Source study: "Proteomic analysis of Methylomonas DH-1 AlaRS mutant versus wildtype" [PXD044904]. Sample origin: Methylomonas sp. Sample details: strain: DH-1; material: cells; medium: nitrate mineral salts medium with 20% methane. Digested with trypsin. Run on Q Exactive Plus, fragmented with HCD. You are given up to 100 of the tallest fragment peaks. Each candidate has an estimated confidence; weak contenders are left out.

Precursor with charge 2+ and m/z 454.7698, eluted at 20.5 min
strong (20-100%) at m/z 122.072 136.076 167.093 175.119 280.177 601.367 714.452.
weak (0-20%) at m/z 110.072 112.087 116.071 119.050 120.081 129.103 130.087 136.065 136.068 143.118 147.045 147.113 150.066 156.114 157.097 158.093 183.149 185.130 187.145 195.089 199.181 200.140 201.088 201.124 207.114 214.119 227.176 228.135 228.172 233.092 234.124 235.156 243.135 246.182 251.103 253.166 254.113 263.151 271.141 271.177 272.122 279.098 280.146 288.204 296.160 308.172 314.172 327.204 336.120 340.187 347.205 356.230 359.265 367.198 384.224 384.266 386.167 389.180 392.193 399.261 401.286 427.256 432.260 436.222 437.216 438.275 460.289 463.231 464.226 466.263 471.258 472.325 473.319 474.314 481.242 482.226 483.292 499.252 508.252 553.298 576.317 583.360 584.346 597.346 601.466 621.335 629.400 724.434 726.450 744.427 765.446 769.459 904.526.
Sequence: (cam)-HIEAIIR
Chance of being right: 55%
Other candidates: H(cam)IEAIIR (35%)
Neutral mass: 907.525 Da
Peaks accounted for for the leading candidate: 175.119: y1 +R | 288.204: y2 +I | 401.286: y3 +I | 472.325: y4 +A | 601.367: y5 +E | 714.452: y6 +I | 195.089: b1 +(cam)-H | 308.172: b2 +I | 437.216: b3 +E | 508.252: b4 +A | 621.335: b5 +I | 158.093: y1-NH3 | 271.177: y2-NH3 | 583.360: y5-H2O | 584.346: y5-NH3 | 167.093: a1 | 280.177: a2 | 185.130: internal-AI | 199.181: internal-II-CO | 201.088: internal-EA | 227.176: internal-II | 243.135: internal-IE | 296.160: internal-IEA-H2O | 314.172: internal-IEA | 427.256: internal-IEAI | 110.072: imm H | 112.087: imm R-NH3